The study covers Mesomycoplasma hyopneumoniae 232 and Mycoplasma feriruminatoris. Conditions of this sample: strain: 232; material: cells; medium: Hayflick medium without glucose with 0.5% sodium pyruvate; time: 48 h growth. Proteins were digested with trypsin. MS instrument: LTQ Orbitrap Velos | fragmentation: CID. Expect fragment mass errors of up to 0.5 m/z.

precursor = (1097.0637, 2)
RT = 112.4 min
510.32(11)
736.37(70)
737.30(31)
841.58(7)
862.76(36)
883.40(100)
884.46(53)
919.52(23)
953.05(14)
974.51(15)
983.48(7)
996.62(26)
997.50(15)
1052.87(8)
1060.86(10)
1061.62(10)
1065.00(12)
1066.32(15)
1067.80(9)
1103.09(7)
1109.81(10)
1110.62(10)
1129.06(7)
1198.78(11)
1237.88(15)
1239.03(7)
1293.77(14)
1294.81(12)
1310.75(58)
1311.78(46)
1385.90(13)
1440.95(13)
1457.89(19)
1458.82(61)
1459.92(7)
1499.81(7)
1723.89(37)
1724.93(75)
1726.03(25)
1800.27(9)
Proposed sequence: DIQLPQNFQLIFPEDFTK (prob. 90%)
Mods: none
Formula: C103H153N23O30
Mass error: -1.2 ppm
Intensity explained: 62%
Backbone bonds with an ion: 8 of 17
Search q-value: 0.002
Taxon: Mesomycoplasma hyopneumoniae
Peak assignments: [(510.32, "y4"), (736.37, "y6"), (737.30, "y6 iso1"), (862.76, "y14^2+"), (883.40, "y7"), (884.46, "y7 iso1"), (983.48, "y16^2+"), (996.62, "y8"), (997.50, "y8 iso1"), (1109.81, "y9"), (1237.88, "y10"), (1239.03, "y10 iso1"), (1293.77, "b11-NH3"), (1294.81, "b11-NH3 iso1"), (1310.75, "b11"), (1311.78, "b11 iso1"), (1440.95, "b12-NH3"), (1457.89, "b12"), (1723.89, "y14")]